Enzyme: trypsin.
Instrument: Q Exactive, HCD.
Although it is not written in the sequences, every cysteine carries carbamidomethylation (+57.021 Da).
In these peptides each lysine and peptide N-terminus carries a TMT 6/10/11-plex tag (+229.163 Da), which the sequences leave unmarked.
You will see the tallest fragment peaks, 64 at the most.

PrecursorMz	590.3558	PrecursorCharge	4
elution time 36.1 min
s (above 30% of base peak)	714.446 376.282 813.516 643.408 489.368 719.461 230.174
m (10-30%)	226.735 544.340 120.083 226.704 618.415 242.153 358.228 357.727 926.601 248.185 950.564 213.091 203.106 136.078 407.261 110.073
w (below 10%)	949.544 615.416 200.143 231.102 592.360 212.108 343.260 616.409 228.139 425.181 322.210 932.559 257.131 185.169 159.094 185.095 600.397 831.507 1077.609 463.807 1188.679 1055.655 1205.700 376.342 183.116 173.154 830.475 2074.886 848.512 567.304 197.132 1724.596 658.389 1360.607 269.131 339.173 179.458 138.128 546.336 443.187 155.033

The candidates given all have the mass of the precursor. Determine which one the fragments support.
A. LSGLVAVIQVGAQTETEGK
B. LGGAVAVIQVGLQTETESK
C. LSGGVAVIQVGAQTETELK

Result: C, LSGGVAVIQVGAQTETELK. Match counts for b and y ions: 4 for A, 3 for B and 12 for C.

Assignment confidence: 99%
Identified fragments: [(200.143, "QV-CO internal"), (203.106, "TE-CO internal"), (213.091, "TE-H2O internal"), (228.139, "QV internal"), (230.174, "whole tag"), (231.102, "TE internal"), (242.153, "IQ internal"), (257.131, "GAQ internal"), (343.260, "b1+"), (376.282, "y1+"), (489.368, "y2+"), (544.340, "b4+"), (600.397, "y3-H2O+"), (615.416, "a5+"), (618.415, "y3+"), (643.408, "b5+"), (714.446, "b6+"), (719.461, "y4+"), (813.516, "b7+"), (848.512, "y5+"), (926.601, "b8+"), (1077.609, "y7+")]